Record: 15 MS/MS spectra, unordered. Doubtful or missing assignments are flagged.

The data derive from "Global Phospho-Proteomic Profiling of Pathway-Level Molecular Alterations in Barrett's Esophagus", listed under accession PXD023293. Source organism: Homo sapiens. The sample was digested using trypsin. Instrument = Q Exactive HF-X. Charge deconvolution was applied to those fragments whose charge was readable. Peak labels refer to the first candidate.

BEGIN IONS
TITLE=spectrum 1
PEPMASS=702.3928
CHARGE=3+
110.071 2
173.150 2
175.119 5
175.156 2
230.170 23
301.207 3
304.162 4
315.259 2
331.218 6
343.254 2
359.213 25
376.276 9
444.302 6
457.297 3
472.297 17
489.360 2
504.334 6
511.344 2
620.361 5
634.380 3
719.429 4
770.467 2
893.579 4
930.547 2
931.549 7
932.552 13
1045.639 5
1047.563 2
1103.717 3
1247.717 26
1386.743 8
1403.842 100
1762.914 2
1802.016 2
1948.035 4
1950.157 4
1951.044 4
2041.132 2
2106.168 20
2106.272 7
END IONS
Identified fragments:
- y_1, 175.119
- intact tag, 230.170
- y_2, 304.162
- a_1, 315.259
- b_1, 343.254
- b_2, 457.297
- b_3, 620.361
- b_4, 719.429
- y_6, 1047.563
- y_9, 1386.743
- y_12, 1762.914
- b_11, 1802.016
Possible identities:
1) (tmt)-LNYVPLEK(tmt)QEEER	90%
Elemental formula: C88[13C]8H155N21[15N]2O29 | Monoisotopic mass: 2104.1570 Da | Share of listed intensity explained: 17% | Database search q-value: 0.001 | Organism: Homo sapiens | Order taken from the database: P5-E7, K8-E11

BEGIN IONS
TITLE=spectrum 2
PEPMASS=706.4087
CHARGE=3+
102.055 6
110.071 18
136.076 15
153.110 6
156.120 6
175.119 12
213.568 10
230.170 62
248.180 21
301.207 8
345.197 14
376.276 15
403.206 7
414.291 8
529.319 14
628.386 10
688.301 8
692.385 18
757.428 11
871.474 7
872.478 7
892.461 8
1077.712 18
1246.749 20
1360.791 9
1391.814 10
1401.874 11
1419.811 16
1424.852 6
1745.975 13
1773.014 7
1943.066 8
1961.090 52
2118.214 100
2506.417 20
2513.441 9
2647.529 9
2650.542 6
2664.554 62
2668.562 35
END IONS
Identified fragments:
- imm. E, 102.055
- imm. Y, 136.076
- y_1, 175.119
- intact tag, 230.170
- b_1, 345.197
- b_3, 529.319
- b_4, 628.386
- b_5, 757.428
- b_6, 871.474
- b_6 13C, 872.478
- y_9, 1246.749
- y_10, 1360.791
- b_9, 1424.852
Possible identities:
1) (tmt)-DLAVENPVK(tmt)YQGLGR	99%
Elemental formula: C89[13C]8H159N23[15N]2O27 | Monoisotopic mass: 2116.2046 Da | Share of listed intensity explained: 27% | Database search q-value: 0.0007 | Organism: Homo sapiens | Order taken from the database: L2-A3, P7-K9, Y10-G14

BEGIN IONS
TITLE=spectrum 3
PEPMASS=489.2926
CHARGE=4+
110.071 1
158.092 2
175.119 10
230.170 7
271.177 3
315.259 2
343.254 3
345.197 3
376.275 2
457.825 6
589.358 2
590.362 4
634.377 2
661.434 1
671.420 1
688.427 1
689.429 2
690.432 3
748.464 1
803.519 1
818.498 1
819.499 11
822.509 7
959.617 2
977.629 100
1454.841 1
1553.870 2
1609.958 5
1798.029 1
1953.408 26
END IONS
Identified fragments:
- y_1-NH3, 158.092
- y_1, 175.119
- intact tag, 230.170
- y_2-NH3, 271.177
- b_1, 345.197
- b_10, 1553.870
- y_12, 1609.958
Possible identities:
1) (tmt)-DPEK(tmt)RPTAAELLR	90%
Elemental formula: C80[13C]8H150N22[15N]2O25 | Monoisotopic mass: 1953.1413 Da | Share of listed intensity explained: 14% | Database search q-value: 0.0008 | Organism: Homo sapiens | Order taken from the database: P2-E10

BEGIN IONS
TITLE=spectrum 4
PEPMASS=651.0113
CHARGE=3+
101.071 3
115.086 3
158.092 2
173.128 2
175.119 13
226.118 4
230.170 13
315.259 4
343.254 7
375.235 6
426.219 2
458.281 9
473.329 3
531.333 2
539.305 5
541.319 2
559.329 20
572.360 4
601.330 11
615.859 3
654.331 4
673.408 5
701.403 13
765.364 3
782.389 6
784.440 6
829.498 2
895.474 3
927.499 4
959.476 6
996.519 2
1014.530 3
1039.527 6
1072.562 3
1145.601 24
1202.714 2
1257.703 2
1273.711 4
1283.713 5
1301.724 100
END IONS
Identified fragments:
- imm. Q, 101.071
- y_1-NH3, 158.092
- y_1, 175.119
- intact tag, 230.170
- a_1, 315.259
- b_1, 343.254
- y_3, 426.219
- b_2, 458.281
- a_3, 531.333
- y_4, 539.305
- b_3-H2O, 541.319
- b_3, 559.329
- y_5, 654.331
- y_6-NH3, 765.364
- y_6, 782.389
- b_5, 784.440
- y_7, 895.474
- y_9, 1039.527
Possible identities:
1) (tmt)-IDTPQQGSIQDINHR	99%
Elemental formula: C79[13C]4H136N25[15N]O28 | Monoisotopic mass: 1950.0122 Da | Share of listed intensity explained: 35% | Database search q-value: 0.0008 | Organism: Homo sapiens | Order taken from the database: P4-Q5, G7-S8, N13-H14

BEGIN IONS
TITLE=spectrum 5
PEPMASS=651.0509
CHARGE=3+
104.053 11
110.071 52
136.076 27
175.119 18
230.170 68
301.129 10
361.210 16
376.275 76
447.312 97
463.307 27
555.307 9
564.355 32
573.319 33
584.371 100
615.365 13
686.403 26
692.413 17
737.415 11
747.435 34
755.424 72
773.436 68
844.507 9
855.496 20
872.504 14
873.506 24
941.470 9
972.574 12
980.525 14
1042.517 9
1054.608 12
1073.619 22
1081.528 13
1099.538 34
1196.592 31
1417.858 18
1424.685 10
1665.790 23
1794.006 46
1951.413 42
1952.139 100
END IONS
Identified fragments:
- imm. Y, 136.076
- y_1, 175.119
- intact tag, 230.170
- b_4, 615.365
Possible identities:
1) (tmt)-SVAQYTGGIAK(tmt)LER	60%
2) something unlisted	40%

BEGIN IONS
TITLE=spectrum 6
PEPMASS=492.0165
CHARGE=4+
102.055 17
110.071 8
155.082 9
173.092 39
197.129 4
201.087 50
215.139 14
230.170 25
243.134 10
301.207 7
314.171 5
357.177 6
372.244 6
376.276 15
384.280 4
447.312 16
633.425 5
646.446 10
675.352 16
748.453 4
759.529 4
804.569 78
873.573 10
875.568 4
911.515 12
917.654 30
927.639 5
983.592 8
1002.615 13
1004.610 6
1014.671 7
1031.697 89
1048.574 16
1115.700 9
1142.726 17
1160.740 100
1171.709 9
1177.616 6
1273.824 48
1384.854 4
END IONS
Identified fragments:
- imm. E, 102.055
- imm. H, 110.071
- intact tag, 230.170
- b_1, 301.207
- b_2, 372.244
- y_3, 633.425
- b_5, 675.352
- y_4, 748.453
- y_5, 911.515
- y_6, 1048.574
- y_7, 1177.616
Possible identities:
1) (tmt)-AATSDLEHYDK(tmt)TR	90%
Elemental formula: C79[13C]8H139N21[15N]2O28 | Monoisotopic mass: 1964.0369 Da | Share of listed intensity explained: 16% | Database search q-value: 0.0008 | Organism: Homo sapiens | Order taken from the database: T3-D5, K11-R13

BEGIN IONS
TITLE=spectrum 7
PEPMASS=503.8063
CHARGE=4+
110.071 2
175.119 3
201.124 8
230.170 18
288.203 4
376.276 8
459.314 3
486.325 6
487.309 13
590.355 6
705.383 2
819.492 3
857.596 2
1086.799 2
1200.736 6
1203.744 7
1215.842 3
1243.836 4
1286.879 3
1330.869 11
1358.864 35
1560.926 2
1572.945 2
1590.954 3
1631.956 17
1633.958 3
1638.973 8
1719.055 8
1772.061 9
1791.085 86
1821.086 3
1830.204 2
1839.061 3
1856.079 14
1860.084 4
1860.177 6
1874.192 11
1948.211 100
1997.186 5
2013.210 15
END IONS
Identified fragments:
- intact tag, 230.170
- y_1, 376.276
- y_2-CH4SO, 459.314
- y_3-CH4SO, 590.355
- y_4-CH4SO, 705.383
- a_5, 1215.842
- b_5, 1243.836
- a_6, 1330.869
- b_6, 1358.864
- b_8-CH4SO, 1572.945
Possible identities:
1) (tmt)-AK(tmt)K(tmt)VEDMM(ox)K(tmt)	50%
2) (tmt)-AK(tmt)K(tmt)VEDM(ox)MK(tmt)	40%
Same sequence; the site is what is uncertain.
Organism: Homo sapiens

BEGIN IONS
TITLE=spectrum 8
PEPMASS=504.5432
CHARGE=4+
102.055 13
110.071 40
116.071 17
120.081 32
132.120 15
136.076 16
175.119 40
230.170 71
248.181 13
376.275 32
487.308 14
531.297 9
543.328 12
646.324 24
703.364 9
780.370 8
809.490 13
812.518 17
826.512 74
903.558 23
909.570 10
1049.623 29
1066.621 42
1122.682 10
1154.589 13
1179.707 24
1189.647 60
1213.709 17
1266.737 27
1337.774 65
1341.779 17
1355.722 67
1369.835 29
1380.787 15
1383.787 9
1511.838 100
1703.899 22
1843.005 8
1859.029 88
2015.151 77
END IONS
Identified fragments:
- imm. E, 102.055
- imm. F, 120.081
- y_1, 175.119
- intact tag, 230.170
- b_3, 531.297
- b_4, 646.324
- y_4-NH3, 809.490
- y_4, 826.512
- b_7, 1189.647
- y_7, 1369.835
- precursor, 2015.151
Possible identities:
1) (tmt)-TAEDAK(tmt)DFFK(tmt)R	90%
Elemental formula: C83[13C]12H150N19[15N]3O25 | Monoisotopic mass: 2014.1456 Da | Share of listed intensity explained: 36% | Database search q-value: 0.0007 | Organism: Homo sapiens | Order taken from the database: T1-E3, A5-D7, F8-K10

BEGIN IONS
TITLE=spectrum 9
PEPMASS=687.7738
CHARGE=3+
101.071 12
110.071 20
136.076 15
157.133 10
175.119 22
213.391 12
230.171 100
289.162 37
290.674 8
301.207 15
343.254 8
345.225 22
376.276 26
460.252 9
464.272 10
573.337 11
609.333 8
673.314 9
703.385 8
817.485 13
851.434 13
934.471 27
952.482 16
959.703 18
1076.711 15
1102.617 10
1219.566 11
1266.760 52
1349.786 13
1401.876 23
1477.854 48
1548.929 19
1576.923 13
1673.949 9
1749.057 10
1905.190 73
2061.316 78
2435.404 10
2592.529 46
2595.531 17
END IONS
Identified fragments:
- intact tag, 230.171
- y_1, 376.276
- b_3, 817.485
- y_4, 959.703
- b_6, 1102.617
- precursor, 2061.316
Possible identities:
1) (tmt)-DK(tmt)DAVDK(tmt)LLK(tmt)	65%
2) (tmt)-QEEEK(tmt)K(tmt)ILK(tmt)	25%
More than one sequence is compatible with the scan.

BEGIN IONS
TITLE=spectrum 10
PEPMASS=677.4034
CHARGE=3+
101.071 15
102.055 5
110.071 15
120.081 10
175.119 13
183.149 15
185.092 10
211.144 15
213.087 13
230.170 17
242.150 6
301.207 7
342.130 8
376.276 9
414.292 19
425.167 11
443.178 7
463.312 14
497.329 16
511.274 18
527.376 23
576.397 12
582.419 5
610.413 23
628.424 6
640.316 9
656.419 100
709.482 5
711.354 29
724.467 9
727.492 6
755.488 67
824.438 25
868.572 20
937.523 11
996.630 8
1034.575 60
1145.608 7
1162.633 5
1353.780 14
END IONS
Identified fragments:
- imm. Q, 101.071
- imm. E, 102.055
- imm. H, 110.071
- y_1, 175.119
- int PL-CO, 183.149
- int PL, 211.144
- intact tag, 230.170
- int LQ, 242.150
- b_1, 301.207
- b_2, 414.292
- y_4, 511.274
- b_3, 527.376
- a_4, 628.424
- y_5, 640.316
- b_4, 656.419
- y_6, 711.354
- a_5, 727.492
- b_5, 755.488
- y_7, 824.438
- b_6, 868.572
- y_8, 937.523
- b_7, 996.630
- y_9, 1034.575
- y_10-NH3, 1145.608
- y_10, 1162.633
Possible identities:
1) (tmt)-ALIEVLQPLIAEHQAR	99%
Elemental formula: C89[13C]4H157N24[15N]O25 | Monoisotopic mass: 2029.1887 Da | Share of listed intensity explained: 76% | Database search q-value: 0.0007 | Organism: Homo sapiens | Order taken from the database: H13-A15

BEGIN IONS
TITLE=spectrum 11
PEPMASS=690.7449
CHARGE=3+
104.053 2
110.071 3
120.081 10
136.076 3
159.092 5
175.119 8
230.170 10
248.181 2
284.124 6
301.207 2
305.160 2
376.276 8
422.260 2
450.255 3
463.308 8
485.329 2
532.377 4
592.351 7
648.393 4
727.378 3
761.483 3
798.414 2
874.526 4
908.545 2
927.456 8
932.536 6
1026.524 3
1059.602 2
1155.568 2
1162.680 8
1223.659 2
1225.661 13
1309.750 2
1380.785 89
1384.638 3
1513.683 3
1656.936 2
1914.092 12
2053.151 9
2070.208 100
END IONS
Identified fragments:
- imm. F, 120.081
- imm. Y, 136.076
- y_1, 175.119
- intact tag, 230.170
- b_1, 301.207
- b_3, 485.329
- y_2, 532.377
- b_4, 648.393
- b_5, 761.483
- b_6, 908.545
- y_8, 1162.680
- y_9, 1309.750
- y_12, 1656.936
- precursor, 2070.208
Possible identities:
1) (tmt)-AIAYLFPSGLFEK(tmt)R	90%
Elemental formula: C94[13C]8H158N20[15N]2O23 | Monoisotopic mass: 2069.2079 Da | Share of listed intensity explained: 44% | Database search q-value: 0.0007 | Organism: Homo sapiens | Order taken from the database: P7-E12

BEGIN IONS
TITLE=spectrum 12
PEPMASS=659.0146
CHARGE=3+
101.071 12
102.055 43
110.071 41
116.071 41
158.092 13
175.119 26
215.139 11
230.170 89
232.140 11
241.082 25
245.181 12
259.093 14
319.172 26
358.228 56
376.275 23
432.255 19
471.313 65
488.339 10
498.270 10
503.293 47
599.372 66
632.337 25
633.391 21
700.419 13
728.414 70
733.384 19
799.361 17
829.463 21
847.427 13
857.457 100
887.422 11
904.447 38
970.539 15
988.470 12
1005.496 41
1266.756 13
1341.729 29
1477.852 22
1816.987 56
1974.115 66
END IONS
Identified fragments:
- imm. Q, 101.071
- imm. E, 102.055
- y_1-NH3, 158.092
- y_1, 175.119
- int IT, 215.139
- intact tag, 230.170
- y_2, 232.140
- int EE-H2O, 241.082
- int EE, 259.093
- y_3, 319.172
- b_1, 358.228
- y_4, 432.255
- b_2, 471.313
- y_5, 503.293
- b_3, 599.372
- y_6, 632.337
- a_4, 700.419
- b_4, 728.414
- y_7, 733.384
- a_5, 829.463
- y_8, 847.427
- b_5, 857.457
- y_9-NH3, 887.422
- y_9, 904.447
- b_6, 970.539
- y_10-NH3, 988.470
- y_10, 1005.496
Possible identities:
1) (tmt)-QIQEEITGNTEALSGR	99%
Elemental formula: C79[13C]4H140N23[15N]O31 | Monoisotopic mass: 1974.0221 Da | Share of listed intensity explained: 71% | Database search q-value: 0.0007 | Organism: Homo sapiens | Order taken from the database: none

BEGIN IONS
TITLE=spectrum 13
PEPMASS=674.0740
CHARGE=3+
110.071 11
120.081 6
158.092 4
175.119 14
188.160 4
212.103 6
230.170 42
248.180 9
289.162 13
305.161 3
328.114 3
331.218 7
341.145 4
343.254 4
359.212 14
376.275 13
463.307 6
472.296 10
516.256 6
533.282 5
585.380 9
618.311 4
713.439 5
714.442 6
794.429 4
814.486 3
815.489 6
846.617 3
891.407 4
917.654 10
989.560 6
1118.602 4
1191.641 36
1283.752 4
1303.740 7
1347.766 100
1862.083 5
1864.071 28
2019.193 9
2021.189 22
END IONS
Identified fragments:
- intact tag, 230.170
- b_1, 343.254
- y_1, 376.275
- b_3, 618.311
- y_3, 846.617
- b_6, 891.407
- y_4, 917.654
Possible identities:
1) (tmt)-LC(cam)DSGELVAIK(tmt)K(tmt)	90%
Elemental formula: C81[13C]12H161N18[15N]3O25S | Monoisotopic mass: 2019.2007 Da | Share of listed intensity explained: 18% | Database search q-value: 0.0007 | Organism: Homo sapiens | Order taken from the database: C2-D3, S4-E6, L7-V8, I10-K11

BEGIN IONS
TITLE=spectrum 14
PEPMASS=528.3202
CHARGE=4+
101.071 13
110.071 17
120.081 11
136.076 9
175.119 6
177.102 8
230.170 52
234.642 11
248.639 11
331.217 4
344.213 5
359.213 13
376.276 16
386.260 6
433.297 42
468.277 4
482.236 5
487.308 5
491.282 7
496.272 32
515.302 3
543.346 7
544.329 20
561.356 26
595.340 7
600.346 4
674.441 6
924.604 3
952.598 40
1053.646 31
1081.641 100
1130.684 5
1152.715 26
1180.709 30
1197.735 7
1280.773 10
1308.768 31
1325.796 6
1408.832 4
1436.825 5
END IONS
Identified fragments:
- imm. Q, 101.071
- imm. H, 110.071
- intact tag, 230.170
- b_2 2+, 248.639
- a_1, 331.217
- b_1, 359.213
- y_1, 376.276
- y_2, 433.297
- a_2, 468.277
- int K(tmt)E, 487.308
- b_2, 496.272
- y_3-H2O, 543.346
- y_3-NH3, 544.329
- y_3, 561.356
- b_3, 595.340
- y_4, 674.441
- a_4, 924.604
- b_4, 952.598
- a_5, 1053.646
- b_5, 1081.641
- a_6, 1152.715
- b_6, 1180.709
- a_7, 1280.773
- b_7, 1308.768
- a_8, 1408.832
- b_8, 1436.825
Possible identities:
1) (tmt)-EHVK(tmt)EVQQLQGK(tmt)	99%
Elemental formula: C85[13C]12H163N22[15N]3O26 | Monoisotopic mass: 2109.2515 Da | Share of listed intensity explained: 86% | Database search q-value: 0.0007 | Organism: Homo sapiens | Order taken from the database: none

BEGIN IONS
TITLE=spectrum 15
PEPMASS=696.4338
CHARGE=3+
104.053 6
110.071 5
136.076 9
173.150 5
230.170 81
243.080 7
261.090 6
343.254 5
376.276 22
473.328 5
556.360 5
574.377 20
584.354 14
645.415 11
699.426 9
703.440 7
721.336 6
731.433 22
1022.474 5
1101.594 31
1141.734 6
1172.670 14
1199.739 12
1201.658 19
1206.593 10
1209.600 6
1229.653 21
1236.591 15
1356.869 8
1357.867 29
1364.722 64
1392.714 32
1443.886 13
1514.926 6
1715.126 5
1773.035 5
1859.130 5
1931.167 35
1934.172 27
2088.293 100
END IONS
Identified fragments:
- imm. M, 104.053
- intact tag, 230.170
- b_2-H2O, 243.080
- b_2, 261.090
- y_1, 376.276
- y_3, 574.377
- y_4, 645.415
- a_4, 703.440
- b_4, 731.433
- y_9, 1356.869
Possible identities:
1) (ac)-SMLK(tmt)PSGLK(tmt)APTK(tmt)	90%
Elemental formula: C86[13C]12H170N19[15N]3O24S | Monoisotopic mass: 2086.2793 Da | Share of listed intensity explained: 27% | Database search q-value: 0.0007 | Organism: Homo sapiens | Order taken from the database: S1-M2, L3-K4, P5-K9, P11-T12